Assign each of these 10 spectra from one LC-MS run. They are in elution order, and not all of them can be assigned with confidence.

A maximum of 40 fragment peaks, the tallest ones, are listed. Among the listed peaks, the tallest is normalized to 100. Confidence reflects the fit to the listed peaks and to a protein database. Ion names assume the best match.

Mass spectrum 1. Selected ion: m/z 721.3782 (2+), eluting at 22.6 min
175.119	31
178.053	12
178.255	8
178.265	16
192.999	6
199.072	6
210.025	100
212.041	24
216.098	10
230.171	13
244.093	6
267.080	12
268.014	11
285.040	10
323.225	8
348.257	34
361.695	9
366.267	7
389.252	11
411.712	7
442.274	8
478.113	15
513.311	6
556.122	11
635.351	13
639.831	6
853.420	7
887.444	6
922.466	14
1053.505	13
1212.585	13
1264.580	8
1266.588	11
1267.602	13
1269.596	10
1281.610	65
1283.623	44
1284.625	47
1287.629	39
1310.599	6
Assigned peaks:
175.119,y1 +R
389.252,y3 +LT
853.420,b4
1053.505,b6 +AE
Best candidate: C(+57.02)K(+304.21)EMAELTR
P(correct): 0.55
Precursor neutral mass: 1440.742 Da

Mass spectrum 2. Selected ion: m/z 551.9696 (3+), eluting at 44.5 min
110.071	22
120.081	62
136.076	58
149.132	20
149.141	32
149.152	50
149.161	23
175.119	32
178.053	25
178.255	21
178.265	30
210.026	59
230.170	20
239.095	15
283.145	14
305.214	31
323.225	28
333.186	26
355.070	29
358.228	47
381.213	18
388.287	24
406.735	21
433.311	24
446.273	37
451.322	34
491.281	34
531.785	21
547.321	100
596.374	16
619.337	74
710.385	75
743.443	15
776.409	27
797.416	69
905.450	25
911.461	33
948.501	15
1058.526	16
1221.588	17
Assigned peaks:
175.119,y1 +R
333.186,y3 +TG
446.273,y4 +L
547.321,y5 +T
710.385,y6 +Y
797.416,y7 +S
911.461,y8 +N
1058.526,y9 +F
1221.588,y10 +Y
596.374,b2 +K(+304.21)Y
743.443,b3 +F
120.081,imm(F)
136.076,imm(Y)
305.214,whole tag
Best candidate: K(+304.21)YFNSYTLTGR
P(correct): 0.50
Could also be: (+304.21)-KYFNSYTLTGR, probability 0.45
The peaks do not settle the modification site.
Organism: Mus musculus
Precursor neutral mass: 1652.887 Da

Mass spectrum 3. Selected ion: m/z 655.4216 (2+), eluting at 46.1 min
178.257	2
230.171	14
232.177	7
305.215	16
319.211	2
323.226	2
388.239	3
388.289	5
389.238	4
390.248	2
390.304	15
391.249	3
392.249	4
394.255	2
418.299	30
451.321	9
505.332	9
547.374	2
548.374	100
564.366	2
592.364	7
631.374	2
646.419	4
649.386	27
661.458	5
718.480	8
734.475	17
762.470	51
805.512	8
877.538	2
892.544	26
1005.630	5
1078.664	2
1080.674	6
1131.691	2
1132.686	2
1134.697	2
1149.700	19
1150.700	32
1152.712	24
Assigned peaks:
451.321,y1 +K(+304.21)
548.374,y2 +P
661.458,y3 +L
718.480,y4 +G
805.512,y5 +S
892.544,y6 +S
418.299,b1 +(+304.21)-I
505.332,b2 +S
592.364,b3 +S
649.386,b4 +G
762.470,b5 +L
394.255,y5-H2O^2
631.374,b4-H2O
390.304,a1
564.366,a3
734.475,a5
646.419,precursor-H2O^2
305.215,whole tag
Best candidate: (+304.21)-ISSGLPK(+304.21)
P(correct): 0.99
Molecular formula: C47[13C]14H106N10[15N]4O16
Organism: Mus musculus
Precursor neutral mass: 1308.829 Da

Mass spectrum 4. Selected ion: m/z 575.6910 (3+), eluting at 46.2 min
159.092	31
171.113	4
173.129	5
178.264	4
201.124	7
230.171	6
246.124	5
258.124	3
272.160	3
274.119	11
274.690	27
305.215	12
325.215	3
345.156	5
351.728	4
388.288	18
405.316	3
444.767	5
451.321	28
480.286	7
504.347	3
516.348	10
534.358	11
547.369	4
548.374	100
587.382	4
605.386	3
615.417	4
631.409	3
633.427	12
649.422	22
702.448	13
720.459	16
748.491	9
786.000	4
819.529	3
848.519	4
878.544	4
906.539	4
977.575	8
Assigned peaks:
451.321,y1 +K(+304.21)
548.374,y2 +P
274.690,y2^2
649.422,y3 +T
325.215,y3^2
748.491,y4 +V
819.529,y5 +A
534.358,b2 +K(+304.21)T
633.427,b3 +V
720.459,b4 +S
906.539,b5 +W
977.575,b6 +A
631.409,y3-H2O
516.348,b2-H2O
615.417,b3-H2O
702.448,b4-H2O
351.728,b4-H2O^2
444.767,b5-H2O^2
480.286,b6-H2O^2
405.316,a1
878.544,a5
171.113,int(AV)
173.129,int(TV-CO)
201.124,int(TV)
246.124,int(SW-CO)
258.124,int(WA)
272.160,int(AVT)
274.119,int(SW)
345.156,int(SWA)
159.092,imm(W)
305.215,whole tag
Best candidate: K(+304.21)TVSWAVTPK(+304.21)
P(correct): 0.95
Molecular formula: C68[13C]14H135N15[15N]4O20
Organism: Mus musculus
Precursor neutral mass: 1724.051 Da

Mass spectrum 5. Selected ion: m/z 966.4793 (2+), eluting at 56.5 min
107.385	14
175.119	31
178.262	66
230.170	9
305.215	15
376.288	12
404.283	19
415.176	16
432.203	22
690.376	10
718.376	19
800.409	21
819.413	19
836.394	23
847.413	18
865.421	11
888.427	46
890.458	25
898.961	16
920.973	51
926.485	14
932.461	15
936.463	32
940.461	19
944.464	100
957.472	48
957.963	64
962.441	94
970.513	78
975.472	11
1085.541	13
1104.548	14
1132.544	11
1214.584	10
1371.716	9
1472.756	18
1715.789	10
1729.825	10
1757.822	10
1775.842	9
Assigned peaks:
175.119,y1 +R
432.203,y3 +PC(+57.02)
800.409,y7
970.513,y9 +AV
1085.541,y10 +D
1214.584,y11 +E
404.283,b1 +(+304.21)-V
718.376,b3 +YE(+21.98)
847.413,b4 +E
962.441,b5 +D
1132.544,b7 +AV
1757.822,b13
415.176,y3-NH3
376.288,a1
690.376,a3
819.413,a4
1104.548,a7
957.472,precursor-H2O^2
957.963,precursor-NH3^2
305.215,whole tag
Best candidate: (+304.21)-VYEEDAVPGLTPC(+57.02)R with a sodium ion in place of a proton (+21.982 Da) (unlocalised)
P(correct): 0.90
Organism: Mus musculus
Precursor neutral mass: 1930.944 Da

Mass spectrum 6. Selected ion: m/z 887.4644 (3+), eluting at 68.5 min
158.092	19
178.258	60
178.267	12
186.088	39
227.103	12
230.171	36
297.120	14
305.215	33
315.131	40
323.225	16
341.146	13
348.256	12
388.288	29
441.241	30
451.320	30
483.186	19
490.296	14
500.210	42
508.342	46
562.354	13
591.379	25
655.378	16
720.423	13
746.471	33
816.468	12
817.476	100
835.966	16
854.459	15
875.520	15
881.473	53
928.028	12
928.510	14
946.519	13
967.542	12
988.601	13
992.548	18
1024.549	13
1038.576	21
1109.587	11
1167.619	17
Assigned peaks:
451.320,y1 +K(+304.21)
508.342,y2 +G
655.378,y3 +M(+15.99)
881.473,y5 +PE
441.241,y5^2
1024.549,y12^2
186.088,b2 +NA
315.131,b3 +E
500.210,b5 +NA
591.379,y3-CH4SO
720.423,y4-CH4SO
817.476,y5-CH4SO
946.519,y6-CH4SO
1109.587,y7-CH4SO
992.548,y12-CH4SO^2
297.120,b3-H2O
483.186,b5-NH3
158.092,a2
746.471,int(EALK(+304.21))
854.459,int(K(+304.21)EYE)
305.215,whole tag
Best candidate: NAENAIEALK(+304.21)EYEPEM(+15.99)GK(+304.21)
P(correct): 0.90
Molecular formula: C103[13C]14H188N24[15N]4O39S
Precursor neutral mass: 2659.371 Da

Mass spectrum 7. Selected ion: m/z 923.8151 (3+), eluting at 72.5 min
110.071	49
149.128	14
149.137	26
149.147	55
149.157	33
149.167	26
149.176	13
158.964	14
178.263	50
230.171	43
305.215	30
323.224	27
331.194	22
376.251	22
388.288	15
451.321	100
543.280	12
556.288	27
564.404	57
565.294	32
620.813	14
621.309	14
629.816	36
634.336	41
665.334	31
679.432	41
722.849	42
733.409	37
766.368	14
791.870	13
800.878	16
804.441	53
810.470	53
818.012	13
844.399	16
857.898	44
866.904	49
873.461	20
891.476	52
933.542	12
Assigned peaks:
451.321,y1 +K(+304.21)
564.404,y2 +L
679.432,y3 +D
810.470,y4 +M
376.251,b1 +(+304.21)-A
634.336,b3 +EE
733.409,b4 +V
804.441,b5 +A
891.476,b6 +S
565.294,b8^2 +HT
629.816,b9^2 +E
665.334,b10^2 +A
722.849,b11^2 +D
766.368,b12^2 +S
866.904,b14^2 +SN
873.461,b6-H2O
556.288,b8-H2O^2
620.813,b9-H2O^2
800.878,b13-H2O^2
857.898,b14-H2O^2
110.071,imm(H)
305.215,whole tag
621.309,b9-H2O^2 isotope
Best candidate: (+304.21)-AEEVASHTEADSSNIIMDLK(+304.21) at M+1
P(correct): 0.99
Molecular formula: C105[13C]14H196N26[15N]4O42S
Organism: Mus musculus
Precursor neutral mass: 2768.423 Da (M+1 peak)

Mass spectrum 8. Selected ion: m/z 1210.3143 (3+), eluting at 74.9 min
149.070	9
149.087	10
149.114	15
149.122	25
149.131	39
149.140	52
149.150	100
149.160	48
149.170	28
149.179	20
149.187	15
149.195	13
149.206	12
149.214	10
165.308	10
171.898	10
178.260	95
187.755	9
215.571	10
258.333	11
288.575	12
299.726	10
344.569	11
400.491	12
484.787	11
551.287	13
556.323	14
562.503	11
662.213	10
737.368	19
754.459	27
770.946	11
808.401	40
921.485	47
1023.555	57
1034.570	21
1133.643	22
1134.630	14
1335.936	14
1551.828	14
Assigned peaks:
556.323,y5
754.459,y7 +VV
1023.555,y10 +PGD
737.368,b4
808.401,b5 +A
921.485,b6 +L
1034.570,b7 +I
1133.643,b8 +V
551.287,int(PPDAVA)
Best candidate: (+304.21)-SSEEALIVPPDAVAVDC(+57.02)K(+304.21)DPGDVVPVGQR at M+1
P(correct): 0.90
Molecular formula: C145[13C]14H261N37[15N]4O52S
Organism: Mus musculus
Precursor neutral mass: 3627.921 Da (M+1 peak)

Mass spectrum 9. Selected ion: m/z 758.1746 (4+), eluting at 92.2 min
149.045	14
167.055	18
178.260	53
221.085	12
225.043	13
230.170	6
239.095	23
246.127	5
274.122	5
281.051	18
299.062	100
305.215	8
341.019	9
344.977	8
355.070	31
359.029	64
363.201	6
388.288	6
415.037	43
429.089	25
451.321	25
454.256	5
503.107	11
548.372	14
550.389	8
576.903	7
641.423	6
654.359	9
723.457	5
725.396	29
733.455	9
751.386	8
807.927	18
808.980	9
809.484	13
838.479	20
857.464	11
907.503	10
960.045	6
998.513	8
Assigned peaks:
451.321,y1 +K(+304.21)
550.389,y2 +V
576.903,y5^2 +GIK(+304.21)
641.423,y6^2 +E
808.980,y9^2 +GDY
654.359,b2 +(+304.21)-WY
725.396,b3 +A
838.479,b4 +I
998.513,b5 +C(+57.02)
305.215,whole tag
809.484,y9^2 isotope
Best candidate: (+304.21)-WYAIC(+57.02)ISDVGDYEGIK(+304.21)VK(+304.21) at M+1
P(correct): 0.99
Molecular formula: C121[13C]21H221N25[15N]6O38S
Organism: Mus musculus
Precursor neutral mass: 3028.669 Da (M+1 peak)

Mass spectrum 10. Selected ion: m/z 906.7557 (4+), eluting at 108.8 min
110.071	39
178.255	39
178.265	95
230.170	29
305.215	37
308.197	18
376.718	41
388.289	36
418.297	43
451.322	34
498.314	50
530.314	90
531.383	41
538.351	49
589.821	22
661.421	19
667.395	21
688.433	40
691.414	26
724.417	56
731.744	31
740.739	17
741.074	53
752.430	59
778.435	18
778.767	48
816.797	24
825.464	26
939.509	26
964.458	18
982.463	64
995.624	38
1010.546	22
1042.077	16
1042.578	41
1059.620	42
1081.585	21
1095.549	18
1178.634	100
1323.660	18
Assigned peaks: nothing assigned
Best candidate: not identified
Precursor neutral mass: 3622.994 Da

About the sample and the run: The biological material was derived from Mus musculus. Conditions of this sample: material: heart. Proteolysis: trypsin. MS instrument: Orbitrap Fusion Lumos | fragmentation: HCD.